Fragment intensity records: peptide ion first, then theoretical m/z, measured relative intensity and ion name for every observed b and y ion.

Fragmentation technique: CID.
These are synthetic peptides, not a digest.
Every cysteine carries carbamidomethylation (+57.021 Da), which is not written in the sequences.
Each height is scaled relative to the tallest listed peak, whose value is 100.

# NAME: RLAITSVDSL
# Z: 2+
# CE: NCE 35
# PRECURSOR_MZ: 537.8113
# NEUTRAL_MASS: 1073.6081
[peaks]
219.13: 11 y2+
270.19: 3 b2+
278.18: 1 b5++
334.16: 14 y3+
341.23: 4 b3+
371.23: 4 b7++
428.75: 9 b8++
433.23: 4 y4+
454.31: 31 b4+
472.26: 100 b9++
520.26: 50 y5+
555.36: 17 b5+
621.31: 19 y6+
642.39: 14 b6+
734.39: 4 y7+
741.46: 52 b7+
805.43: 2 y8+
856.49: 35 b8+
943.52: 21 b9+

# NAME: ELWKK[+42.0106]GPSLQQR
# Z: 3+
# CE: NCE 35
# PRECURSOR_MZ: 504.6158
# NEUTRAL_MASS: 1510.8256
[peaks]
175.12: 3 y1+
216.12: 2 y3++
243.13: 7 b2+
272.66: 3 y4++
303.18: 15 y2+
316.18: 1 y5++
364.71: 63 y6++
392.72: 2 b6++
393.22: 43 y7++
429.21: 2 b3+
431.24: 43 y3+
441.25: 1 b7++
478.27: 27 y8++
484.76: 3 b8++
541.31: 3 b9++
542.32: 100 y9++
544.32: 24 y4+
605.33: 3 b10++
631.35: 17 y5+
635.36: 85 y10++
669.36: 2 b11++
691.90: 4 y11++
727.41: 1 b5+
728.40: 36 y6+
784.44: 3 b6+
785.43: 5 y7+

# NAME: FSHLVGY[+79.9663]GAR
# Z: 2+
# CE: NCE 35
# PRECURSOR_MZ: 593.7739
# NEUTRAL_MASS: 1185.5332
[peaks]
175.12: 6 y1+
246.16: 1 y2+
303.18: 4 y3+
372.17: 18 b3+
471.20: 9 b8++
476.72: 89 y8++
485.25: 26 b4+
520.24: 10 y9++
546.21: 6 y4+
584.32: 100 b5+
603.23: 50 y5+
641.34: 3 b6+
702.30: 60 y6+
815.38: 36 y7+
884.37: 4 b7+
941.39: 2 b8+
952.44: 2 y8+
1012.43: 2 b9+
1039.47: 1 y9+

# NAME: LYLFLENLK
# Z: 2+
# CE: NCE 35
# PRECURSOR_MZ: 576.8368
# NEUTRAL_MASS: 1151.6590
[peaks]
260.20: 2 y2+
277.15: 43 b2+
374.24: 8 y3+
390.24: 20 b3+
438.76: 6 y7++
503.28: 19 y4+
520.29: 2 y8++
537.31: 11 b4+
616.37: 27 y5+
650.39: 10 b5+
763.43: 60 y6+
779.43: 6 b6+
876.52: 100 y7+
893.48: 2 b7+
1006.56: 4 b8+
1039.58: 4 y8+